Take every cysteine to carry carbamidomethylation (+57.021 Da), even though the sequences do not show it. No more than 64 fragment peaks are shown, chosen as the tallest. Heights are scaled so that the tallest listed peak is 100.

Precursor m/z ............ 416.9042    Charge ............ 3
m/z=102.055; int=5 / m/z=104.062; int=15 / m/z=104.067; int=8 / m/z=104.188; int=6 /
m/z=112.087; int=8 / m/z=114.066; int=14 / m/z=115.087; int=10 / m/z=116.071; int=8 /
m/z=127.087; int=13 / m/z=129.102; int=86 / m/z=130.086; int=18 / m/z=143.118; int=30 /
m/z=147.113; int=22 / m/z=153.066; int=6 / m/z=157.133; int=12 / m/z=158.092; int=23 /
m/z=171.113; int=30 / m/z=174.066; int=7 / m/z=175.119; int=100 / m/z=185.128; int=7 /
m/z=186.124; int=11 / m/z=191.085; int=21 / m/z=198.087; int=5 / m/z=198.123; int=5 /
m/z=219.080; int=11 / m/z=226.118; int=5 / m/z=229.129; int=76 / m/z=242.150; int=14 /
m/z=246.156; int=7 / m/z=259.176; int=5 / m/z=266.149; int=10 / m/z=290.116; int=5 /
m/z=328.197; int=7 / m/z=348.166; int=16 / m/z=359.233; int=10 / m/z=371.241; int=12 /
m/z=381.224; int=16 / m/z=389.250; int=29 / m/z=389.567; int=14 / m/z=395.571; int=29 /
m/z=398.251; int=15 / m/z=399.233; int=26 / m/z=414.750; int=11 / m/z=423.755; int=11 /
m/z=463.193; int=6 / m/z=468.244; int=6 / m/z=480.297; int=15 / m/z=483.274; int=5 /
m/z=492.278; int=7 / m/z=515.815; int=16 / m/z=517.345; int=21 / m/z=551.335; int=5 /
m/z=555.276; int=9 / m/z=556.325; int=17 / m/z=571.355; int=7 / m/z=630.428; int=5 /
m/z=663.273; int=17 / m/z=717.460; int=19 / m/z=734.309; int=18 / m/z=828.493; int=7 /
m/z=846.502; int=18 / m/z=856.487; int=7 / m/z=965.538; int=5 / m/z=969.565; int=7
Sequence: M[+15.9949]AALESLKGGKK
Confidence in the match: 99%
Bonds covered: 9 of 11
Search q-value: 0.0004
Taxon: Homo sapiens
Precursor neutral mass: 1247.691 Da
Order not fixed by the main ion series: G9-K11
Peak identities:
mz,ion
102.055,imm E
129.102,y1-H2O
130.086,y1-NH3
147.113,y1
191.085,a2
219.080,b2
226.118,b3-CH4SO
259.176,y5 2+
290.116,b3
359.233,y7 2+
371.241,y4-H2O
389.250,y4
395.571,precursor-CH4SO 3+
414.750,y8-H2O 2+
423.755,y8 2+
468.244,b5-CH4SO
480.297,y9 2+
515.815,y10 2+
517.345,y5
551.335,y11 2+
555.276,b6-CH4SO
630.428,y6
717.460,y7
828.493,y8-H2O
846.502,y8

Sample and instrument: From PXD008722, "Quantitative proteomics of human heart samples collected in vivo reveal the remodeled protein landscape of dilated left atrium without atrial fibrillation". The specimen is from Homo sapiens. The sample: material: right atrium biopsy; clinical group: mitral valve regurgitation; fraction: 11. The enzyme used for digestion was trypsin. Instrument: Q Exactive (fragmentation by HCD).